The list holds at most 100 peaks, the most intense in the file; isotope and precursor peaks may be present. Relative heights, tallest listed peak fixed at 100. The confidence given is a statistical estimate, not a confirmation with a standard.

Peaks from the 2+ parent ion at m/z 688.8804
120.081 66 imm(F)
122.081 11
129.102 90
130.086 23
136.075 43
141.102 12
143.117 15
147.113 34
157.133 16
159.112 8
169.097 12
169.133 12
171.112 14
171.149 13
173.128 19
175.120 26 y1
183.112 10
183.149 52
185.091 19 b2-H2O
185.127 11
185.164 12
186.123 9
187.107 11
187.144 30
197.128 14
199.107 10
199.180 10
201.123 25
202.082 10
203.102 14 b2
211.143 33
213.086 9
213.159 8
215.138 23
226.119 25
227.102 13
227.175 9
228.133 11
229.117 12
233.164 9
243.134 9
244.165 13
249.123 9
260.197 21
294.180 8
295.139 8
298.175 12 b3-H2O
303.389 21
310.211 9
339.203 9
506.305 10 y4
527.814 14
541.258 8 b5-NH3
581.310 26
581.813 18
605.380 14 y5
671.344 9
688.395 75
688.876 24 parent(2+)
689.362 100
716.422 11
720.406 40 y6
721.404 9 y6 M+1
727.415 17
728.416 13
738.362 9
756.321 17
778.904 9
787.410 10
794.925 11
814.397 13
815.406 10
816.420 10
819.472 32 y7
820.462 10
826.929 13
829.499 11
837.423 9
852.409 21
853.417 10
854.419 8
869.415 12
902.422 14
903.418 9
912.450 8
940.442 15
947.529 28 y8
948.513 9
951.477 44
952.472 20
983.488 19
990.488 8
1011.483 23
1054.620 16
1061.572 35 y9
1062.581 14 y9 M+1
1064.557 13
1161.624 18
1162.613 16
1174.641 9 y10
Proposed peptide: TTLNQVDVAFLR
ID confidence: 99%
Formula: C61H101N17O19
Calculated mass: 1375.7460 Da
Bond coverage: 8 of 11
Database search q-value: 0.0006

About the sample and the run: The digest was prepared with trypsin. These are HCD spectra.